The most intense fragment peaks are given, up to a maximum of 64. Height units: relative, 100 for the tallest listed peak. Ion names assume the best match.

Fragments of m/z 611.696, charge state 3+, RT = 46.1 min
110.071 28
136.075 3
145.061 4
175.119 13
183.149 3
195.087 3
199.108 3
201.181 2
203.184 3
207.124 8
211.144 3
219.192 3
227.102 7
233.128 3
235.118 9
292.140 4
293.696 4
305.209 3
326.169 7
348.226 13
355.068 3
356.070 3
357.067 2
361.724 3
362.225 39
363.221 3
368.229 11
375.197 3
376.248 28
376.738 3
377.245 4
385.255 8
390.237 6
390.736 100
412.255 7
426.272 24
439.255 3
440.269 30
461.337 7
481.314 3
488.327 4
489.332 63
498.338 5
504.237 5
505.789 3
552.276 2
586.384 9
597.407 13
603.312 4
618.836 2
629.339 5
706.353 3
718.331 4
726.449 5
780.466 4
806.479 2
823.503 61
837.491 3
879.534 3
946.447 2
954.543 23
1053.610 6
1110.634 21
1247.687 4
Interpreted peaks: 175.119 y1 +R, 385.255 y3 +PI, 498.338 y4 +L, 597.407 y5 +V, 726.449 y6 +E, 823.503 y7 +P, 412.255 y7^2+, 954.543 y8 +M, 1053.610 y9 +V, 1110.634 y10 +G, 1247.687 y11 +H, 376.248 b1 +(itraq8)-A, 489.332 b2 +L, 586.384 b3 +P, 362.225 b4^2+ +H, 780.466 b5 +G, 390.736 b5^2+, 879.534 b6 +V, 440.269 b6^2+, 505.789 b7^2+ +M, 618.836 b9^2+ +PE, 368.229 y3-NH3, 481.314 y4-NH3, 806.479 y7-NH3, 461.337 a2, 183.149 int(LP-CO), 195.087 int(HG), 199.108 int(PE-CO), 207.124 int(PH-CO), 211.144 int(LP), 227.102 int(PE), 235.118 int(PH), 292.140 int(PHG), 326.169 int(PEV), 439.255 int(PEVL), 110.071 immonium H
Call: (itraq8)-ALPHGVMPEVLPIR
Probability: 0.99
Modifications: an iTRAQ 8-plex tag on the N-terminus
Monoisotopic mass: 1832.0649 Da
Bonds covered: 12 of 13
Taxon: Penaeus vannamei
Precursor neutral mass: 1832.066 Da
Residues the ladder does not order: P12-I13

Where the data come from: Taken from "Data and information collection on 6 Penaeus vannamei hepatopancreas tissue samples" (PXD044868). Sample organism: Penaeus vannamei. Sample conditions: material: hepatopancreas; treatment: white spot syndrome virus infection; time: 12 h post infection. The enzyme used for digestion was trypsin. Recorded on Q Exactive HF.